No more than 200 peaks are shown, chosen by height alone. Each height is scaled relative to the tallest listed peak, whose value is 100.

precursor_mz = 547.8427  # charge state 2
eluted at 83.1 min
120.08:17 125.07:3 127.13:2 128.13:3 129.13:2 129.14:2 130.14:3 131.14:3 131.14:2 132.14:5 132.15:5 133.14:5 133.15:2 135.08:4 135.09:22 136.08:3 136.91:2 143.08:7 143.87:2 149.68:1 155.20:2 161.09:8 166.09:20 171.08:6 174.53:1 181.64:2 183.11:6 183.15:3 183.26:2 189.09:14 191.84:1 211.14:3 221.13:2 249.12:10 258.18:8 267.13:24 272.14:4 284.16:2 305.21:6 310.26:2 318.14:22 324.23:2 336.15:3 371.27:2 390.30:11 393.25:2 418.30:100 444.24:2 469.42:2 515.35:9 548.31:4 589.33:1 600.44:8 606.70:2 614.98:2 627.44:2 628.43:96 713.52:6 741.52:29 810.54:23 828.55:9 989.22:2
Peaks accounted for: immonium F = 120.08, reporter ion = 127.13, reporter ion = 128.13, reporter ion = 129.13, reporter ion = 129.14, reporter ion = 130.14, reporter ion = 131.14, reporter ion = 131.14, reporter ion = 132.14, reporter ion = 132.15, reporter ion = 133.14, reporter ion = 133.15, internal ST-CO = 161.09, y1 = 166.09, internal ST-H2O = 171.08, internal PI-CO = 183.15, internal ST = 189.09, internal PI = 211.14, y2-H2O = 249.12, y2 = 267.13, cleaved tag = 305.21, internal PIL = 324.23, y3-H2O = 336.15, a1 = 390.30, b1 = 418.30, b2 = 515.35, a3 = 600.44, b3 = 628.43, a4 = 713.52, b4 = 741.52, b5-H2O = 810.54, b5 = 828.55
Proposed sequence: [+304.2071]-IPILSTF 99%
Modifications: a TMTpro tag on the N-terminus | Molecular formula: C47[13C]7H88N8[15N]2O13 | Monoisotopic mass: 1093.6708 Da | Mass error: +0.1 ppm | Protein's organism: Mus musculus | Measured neutral mass: 1093.671 Da | Order not shown by the fragments: none

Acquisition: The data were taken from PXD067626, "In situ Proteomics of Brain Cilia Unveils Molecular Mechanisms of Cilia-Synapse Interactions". Sample: Mus musculus. The enzyme used for digestion was trypsin. Precursors were fragmented using HCD.